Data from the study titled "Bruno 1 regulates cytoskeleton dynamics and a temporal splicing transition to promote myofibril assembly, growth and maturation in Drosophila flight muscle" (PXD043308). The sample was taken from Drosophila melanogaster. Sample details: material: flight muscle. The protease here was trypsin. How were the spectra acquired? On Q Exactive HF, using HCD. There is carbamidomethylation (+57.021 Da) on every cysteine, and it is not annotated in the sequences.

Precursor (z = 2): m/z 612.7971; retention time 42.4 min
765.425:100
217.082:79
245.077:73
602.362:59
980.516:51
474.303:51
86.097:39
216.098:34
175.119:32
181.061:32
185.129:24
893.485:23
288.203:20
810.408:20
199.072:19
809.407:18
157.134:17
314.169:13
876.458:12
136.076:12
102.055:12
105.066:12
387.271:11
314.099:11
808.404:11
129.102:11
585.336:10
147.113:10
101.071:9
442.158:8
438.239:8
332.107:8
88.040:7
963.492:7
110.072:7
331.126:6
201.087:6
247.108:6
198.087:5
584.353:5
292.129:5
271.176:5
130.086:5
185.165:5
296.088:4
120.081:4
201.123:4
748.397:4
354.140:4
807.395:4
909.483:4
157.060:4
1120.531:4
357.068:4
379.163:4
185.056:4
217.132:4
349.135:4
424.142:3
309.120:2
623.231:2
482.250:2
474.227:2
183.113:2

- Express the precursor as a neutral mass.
  Evaluating 2 × (m/z − 1.00728) gives 1223.580 Da.

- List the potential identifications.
  DESQYQSVIR (confidence 0.99)

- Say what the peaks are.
  - y6, 765.425
- a2, 217.082
- b2, 245.077
- y5, 602.362
- y8, 980.516
- y4, 474.303
- immonium L/I, 86.097
- SQ internal, 216.098
- y1, 175.119
- y7, 893.485
- y2, 288.203
- y7-NH3, 876.458
- immonium Y, 136.076
- immonium E, 102.055
- y3, 387.271
- b3-H2O, 314.099
- y5-NH3, 585.336
- immonium Q, 101.071
- b4-H2O, 442.158
- y7-H2O++, 438.239
- b3, 332.107
- a1, 88.040
- y8-NH3, 963.492
- SQ-H2O internal, 198.087
- y5-H2O, 584.353
- QY internal, 292.129
- y2-NH3, 271.176
- y6-NH3, 748.397
- SQY internal, 379.163
- b5, 623.231
- y8-NH3++, 482.250